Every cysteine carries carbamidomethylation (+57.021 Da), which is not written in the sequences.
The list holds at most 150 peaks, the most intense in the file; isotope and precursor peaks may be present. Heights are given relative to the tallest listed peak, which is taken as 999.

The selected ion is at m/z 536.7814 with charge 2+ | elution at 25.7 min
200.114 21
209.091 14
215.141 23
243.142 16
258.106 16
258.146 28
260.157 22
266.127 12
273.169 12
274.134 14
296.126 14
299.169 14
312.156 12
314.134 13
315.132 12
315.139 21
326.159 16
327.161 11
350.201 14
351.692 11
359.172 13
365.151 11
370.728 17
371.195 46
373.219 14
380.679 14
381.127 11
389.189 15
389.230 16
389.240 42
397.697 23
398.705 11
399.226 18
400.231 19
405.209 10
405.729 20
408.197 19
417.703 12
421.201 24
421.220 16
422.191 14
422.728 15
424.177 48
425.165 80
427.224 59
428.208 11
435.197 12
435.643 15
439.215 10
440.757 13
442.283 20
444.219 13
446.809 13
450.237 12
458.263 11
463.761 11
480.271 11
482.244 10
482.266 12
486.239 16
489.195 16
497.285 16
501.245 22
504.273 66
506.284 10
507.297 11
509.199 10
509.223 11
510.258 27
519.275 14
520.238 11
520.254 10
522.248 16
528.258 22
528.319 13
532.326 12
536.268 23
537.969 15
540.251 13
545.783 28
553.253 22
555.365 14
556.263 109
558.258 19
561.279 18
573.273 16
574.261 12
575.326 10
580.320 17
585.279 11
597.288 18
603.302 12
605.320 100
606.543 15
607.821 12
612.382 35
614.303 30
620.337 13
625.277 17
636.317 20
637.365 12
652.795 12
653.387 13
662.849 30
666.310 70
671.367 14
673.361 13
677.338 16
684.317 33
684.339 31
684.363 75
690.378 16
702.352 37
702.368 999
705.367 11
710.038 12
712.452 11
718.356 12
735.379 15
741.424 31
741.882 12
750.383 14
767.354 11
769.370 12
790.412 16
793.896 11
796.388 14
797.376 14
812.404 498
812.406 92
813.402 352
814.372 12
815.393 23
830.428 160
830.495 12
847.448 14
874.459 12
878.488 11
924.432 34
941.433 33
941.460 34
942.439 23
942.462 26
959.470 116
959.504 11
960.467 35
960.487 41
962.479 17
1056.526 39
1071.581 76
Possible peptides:
1. IEQPTDLEK (confidence 99%)
Modified residues: none; Molecular formula: C46H77N11O18; Mass error: +3.2 ppm; Share of listed intensity explained: 40%; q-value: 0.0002; Residues whose order the peaks leave open: L7-K9
Assignments: 702.368 -> y6, 830.428 -> y7, 959.470 -> y8, 556.263 -> internal-PTDLE, 605.320 -> y5, 812.406 -> y7-H2O, 684.363 -> y6-H2O, 666.310 -> b6-H2O, 504.273 -> y4, 371.195 -> b3, 389.240 -> y3, 960.467 -> y8 isotope, 941.460 -> y8-H2O, 684.317 -> b6, 258.146 -> y2-H2O, 942.462 -> y8-H2O isotope, 215.141 -> a2, 296.126 -> internal-PTD-H2O, 314.134 -> internal-PTD, 450.237 -> b4-H2O, 351.692 -> y6++

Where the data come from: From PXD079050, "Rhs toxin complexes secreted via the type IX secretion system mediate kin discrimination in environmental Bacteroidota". The sample under study is from Chryseobacterium nematophagum. Sample details: material: culture supernatant (secreted proteins); time: overnight culture; extract: TCA precipitation. Proteins were digested with trypsin. The mass spectrometer used for acquisition was timsTOF HT.